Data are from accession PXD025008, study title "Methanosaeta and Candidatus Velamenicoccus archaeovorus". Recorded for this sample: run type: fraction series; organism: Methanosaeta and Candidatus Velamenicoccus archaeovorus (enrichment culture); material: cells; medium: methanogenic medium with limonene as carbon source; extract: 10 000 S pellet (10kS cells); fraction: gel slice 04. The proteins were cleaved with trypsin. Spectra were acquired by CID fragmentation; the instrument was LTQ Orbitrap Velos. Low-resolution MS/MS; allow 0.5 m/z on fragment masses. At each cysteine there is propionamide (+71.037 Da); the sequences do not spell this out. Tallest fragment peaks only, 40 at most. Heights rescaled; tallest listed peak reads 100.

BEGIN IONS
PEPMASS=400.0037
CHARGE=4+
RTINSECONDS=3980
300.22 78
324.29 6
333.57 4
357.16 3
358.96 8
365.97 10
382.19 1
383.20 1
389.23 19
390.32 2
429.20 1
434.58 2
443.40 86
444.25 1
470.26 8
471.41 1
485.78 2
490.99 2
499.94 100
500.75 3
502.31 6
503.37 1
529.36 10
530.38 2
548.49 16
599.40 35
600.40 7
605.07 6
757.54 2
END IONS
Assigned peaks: 300.22 -> y5++ | 365.97 -> b10+++ | 389.23 -> y3+ | 390.32 -> y3+ iso1 | 443.40 -> b8++ | 490.99 -> b9-H2O++ | 499.94 -> b9++ | 502.31 -> y4+ | 503.37 -> y4+ iso1 | 529.36 -> b5+ | 530.38 -> b5+ iso1 | 548.49 -> b10++ | 599.40 -> y5+ | 600.40 -> y5+ iso1 | 605.07 -> b11++
Proposed peptide: KISSIKDLLPLLEK
Confidence in the match: good
Runners-up: none close
Mods: none; Molecular formula: C74H133N17O21; Theoretical neutral mass: 1595.9862 Da; Error: -0.3 ppm; Bond coverage: 5 of 13; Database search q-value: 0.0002